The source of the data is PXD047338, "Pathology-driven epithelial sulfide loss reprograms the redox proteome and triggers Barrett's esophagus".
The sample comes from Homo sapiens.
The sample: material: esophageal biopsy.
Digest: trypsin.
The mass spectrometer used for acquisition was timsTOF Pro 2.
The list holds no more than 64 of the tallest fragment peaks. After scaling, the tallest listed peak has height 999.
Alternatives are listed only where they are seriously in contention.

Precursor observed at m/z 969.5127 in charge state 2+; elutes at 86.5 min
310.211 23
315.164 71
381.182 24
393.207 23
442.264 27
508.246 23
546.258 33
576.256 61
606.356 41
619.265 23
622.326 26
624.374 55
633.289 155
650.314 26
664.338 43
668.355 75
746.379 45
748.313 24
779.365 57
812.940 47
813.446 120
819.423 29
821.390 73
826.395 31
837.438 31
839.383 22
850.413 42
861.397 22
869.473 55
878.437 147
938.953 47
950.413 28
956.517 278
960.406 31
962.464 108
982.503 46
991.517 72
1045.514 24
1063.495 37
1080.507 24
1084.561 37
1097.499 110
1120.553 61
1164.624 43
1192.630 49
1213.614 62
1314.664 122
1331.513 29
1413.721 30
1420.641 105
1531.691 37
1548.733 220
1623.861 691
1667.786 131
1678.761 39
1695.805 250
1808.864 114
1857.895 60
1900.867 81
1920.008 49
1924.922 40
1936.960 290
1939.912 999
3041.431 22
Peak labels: 546.26 is y5; 633.29 is y6 +S; 746.38 is y7 +I; 956.52 is y9 +PL; 1084.56 is y10 +Q; 1213.61 is y11 +E; 1314.66 is y12 +T; 1413.72 is y13 +V; 1623.86 is y15 +PI; 315.16 is b3 +NSI; 624.37 is b6 +PIV; 982.50 is b9 +TEQ; 1192.63 is b11 +PL; 606.36 is b6-H2O; 837.44 is b8-NH3; 310.21 is internal-PIV; 668.36 is internal-PIVTEQ
Candidate: NSIPIVTEQPLISAGENR
Confidence in the match: high
PTMs: none
Calculated mass: 1937.0218 Da
Share of listed intensity explained: 32%
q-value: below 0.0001
Protein's organism: Homo sapiens